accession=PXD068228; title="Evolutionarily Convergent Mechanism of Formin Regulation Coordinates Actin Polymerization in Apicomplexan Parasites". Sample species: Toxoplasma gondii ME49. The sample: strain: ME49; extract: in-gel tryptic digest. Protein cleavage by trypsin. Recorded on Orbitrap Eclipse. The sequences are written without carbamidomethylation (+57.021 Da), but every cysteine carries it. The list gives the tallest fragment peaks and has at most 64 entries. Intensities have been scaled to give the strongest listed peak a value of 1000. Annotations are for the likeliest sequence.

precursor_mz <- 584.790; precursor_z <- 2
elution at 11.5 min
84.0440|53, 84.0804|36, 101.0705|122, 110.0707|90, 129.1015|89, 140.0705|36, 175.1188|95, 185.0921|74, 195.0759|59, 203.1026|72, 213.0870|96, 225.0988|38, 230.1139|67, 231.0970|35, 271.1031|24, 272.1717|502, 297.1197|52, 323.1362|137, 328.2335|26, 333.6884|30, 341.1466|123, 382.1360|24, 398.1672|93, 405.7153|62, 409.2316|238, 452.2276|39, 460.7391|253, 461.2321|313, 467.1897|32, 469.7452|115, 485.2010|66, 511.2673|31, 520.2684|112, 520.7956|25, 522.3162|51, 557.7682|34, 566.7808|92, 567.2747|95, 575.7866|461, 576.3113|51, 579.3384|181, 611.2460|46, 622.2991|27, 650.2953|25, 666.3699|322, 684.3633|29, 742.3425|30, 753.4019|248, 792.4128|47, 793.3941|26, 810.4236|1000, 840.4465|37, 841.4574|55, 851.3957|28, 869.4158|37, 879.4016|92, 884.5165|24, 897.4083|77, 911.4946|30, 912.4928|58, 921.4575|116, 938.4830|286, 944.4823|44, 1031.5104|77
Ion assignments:
175.1188,y1 +R
272.1717,y2 +P
409.2316,y3 +H
522.3162,y4 +L
579.3384,y5 +G
666.3699,y6 +S
333.6884,y6++
753.4019,y7 +S
810.4236,y8 +G
405.7153,y8++
938.4830,y9 +Q
469.7452,y9++
520.2684,y10++ +T
231.0970,b2 +ET
897.4083,b9
792.4128,y8-H2O
793.3941,y8-NH3
921.4575,y9-NH3
460.7391,y9-H2O++
461.2321,y9-NH3++
511.2673,y10-H2O++
213.0870,b2-H2O
341.1466,b3-H2O
398.1672,b4-H2O
485.2010,b5-H2O
742.3425,b8-H2O
879.4016,b9-H2O
203.1026,a2
869.4158,a9
575.7866,precursor-H2O++
230.1139,int TQ
84.0440,imm E-H2O
101.0705,imm Q
110.0707,imm H
Match: ETQGSSGLHPR
Estimated probability: 99%
Modifications: none; Chemical formula: C47H77N17O18; Calculated mass: 1167.5632 Da; Explained intensity: 79%; Bond coverage: 10 of 10; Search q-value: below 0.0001; Protein match: Sortilin, putative (TGME49_290160, S8F3E1); Protein positions: 998-1008; Organism: Toxoplasma gondii; Residues whose order the peaks leave open: none